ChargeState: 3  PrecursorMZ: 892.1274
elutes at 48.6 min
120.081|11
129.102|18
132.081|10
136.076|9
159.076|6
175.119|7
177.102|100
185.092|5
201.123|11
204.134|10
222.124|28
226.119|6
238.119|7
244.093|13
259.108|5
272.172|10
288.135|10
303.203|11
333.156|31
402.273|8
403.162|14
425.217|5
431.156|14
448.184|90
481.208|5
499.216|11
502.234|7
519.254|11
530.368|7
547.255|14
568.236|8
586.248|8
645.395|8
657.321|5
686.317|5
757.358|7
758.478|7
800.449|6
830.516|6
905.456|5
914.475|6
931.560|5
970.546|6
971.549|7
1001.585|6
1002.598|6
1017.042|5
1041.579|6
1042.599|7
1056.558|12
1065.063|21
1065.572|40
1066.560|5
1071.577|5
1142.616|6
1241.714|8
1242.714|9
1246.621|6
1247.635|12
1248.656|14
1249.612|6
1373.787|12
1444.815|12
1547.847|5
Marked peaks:
y2 +GK: 204.134
y3 +V: 303.203
y4 +V: 402.273
y5 +K: 530.368
y6 +D: 645.395
y7 +L: 758.478
b2 +[Carbamidomethyl]-FQ: 333.156
b3 +D: 448.184
b4 +V: 547.255
y1-H2O: 129.102
y13-NH3: 1241.714
b3-NH3: 431.156
a1: 177.102
a4: 519.254
int. SA: 159.076
int. PS: 185.092
int. TV: 201.123
int. QD: 244.093
int. PSAGGE: 499.216
immonium F: 120.081
y13-NH3 13C: 1242.714
Candidate: [Carbamidomethyl]-FQDVPSAGGESVAGGGTVATALDKVVGK [very low]
Neutral mass: 2673.360 Da

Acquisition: Sample from Mus musculus. Protein cleavage by trypsin. Data were collected with HCD fragmentation on Orbitrap Eclipse.